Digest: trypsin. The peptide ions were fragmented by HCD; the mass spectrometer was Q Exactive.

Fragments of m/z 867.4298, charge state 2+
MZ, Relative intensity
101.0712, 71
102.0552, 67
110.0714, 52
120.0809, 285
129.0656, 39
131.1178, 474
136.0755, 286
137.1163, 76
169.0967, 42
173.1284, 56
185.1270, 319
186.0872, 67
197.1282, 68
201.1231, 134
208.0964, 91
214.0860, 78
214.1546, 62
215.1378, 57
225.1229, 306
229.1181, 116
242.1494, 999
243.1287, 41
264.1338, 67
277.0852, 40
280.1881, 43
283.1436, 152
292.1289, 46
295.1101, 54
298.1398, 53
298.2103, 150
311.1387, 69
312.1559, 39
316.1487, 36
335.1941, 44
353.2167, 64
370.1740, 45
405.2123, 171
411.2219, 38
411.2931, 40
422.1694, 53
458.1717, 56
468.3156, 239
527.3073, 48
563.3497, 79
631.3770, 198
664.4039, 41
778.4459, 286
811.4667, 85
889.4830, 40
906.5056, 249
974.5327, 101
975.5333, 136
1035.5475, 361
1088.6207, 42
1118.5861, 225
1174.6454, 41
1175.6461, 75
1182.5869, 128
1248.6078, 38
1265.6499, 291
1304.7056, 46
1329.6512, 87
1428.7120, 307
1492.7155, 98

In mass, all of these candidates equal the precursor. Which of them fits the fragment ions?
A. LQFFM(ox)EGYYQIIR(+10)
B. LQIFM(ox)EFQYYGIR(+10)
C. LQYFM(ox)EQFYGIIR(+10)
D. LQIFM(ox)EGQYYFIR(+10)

Chosen: C (LQYFM(ox)EQFYGIIR(+10)). The b and y ion matches total 5 for A, 5 for B, 13 for C and 4 for D.

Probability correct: 99%
Peak annotations: {"101.0712": "imm Q", "102.0552": "imm E", "120.0809": "imm F", "136.0755": "imm Y", "185.1270": "y(1)", "214.1546": "a(2)", "225.1229": "b(2)-NH3", "242.1494": "b(2)", "264.1338": "int QY-CO", "277.0852": "int M(ox)E", "283.1436": "int YF-CO", "292.1289": "int QY", "295.1101": "int FM(ox)", "298.2103": "y(2)", "311.1387": "int YF", "405.2123": "b(3)", "411.2931": "y(3)", "458.1717": "int YFM(ox)", "468.3156": "y(4)", "631.3770": "y(5)", "778.4459": "y(6)", "889.4830": "y(7)-NH3", "906.5056": "y(7)", "1035.5475": "y(8)", "1118.5861": "y(9)-CH4SO", "1182.5869": "y(9)", "1265.6499": "y(10)-CH4SO", "1329.6512": "y(10)", "1428.7120": "y(11)-CH4SO", "1492.7155": "y(11)"}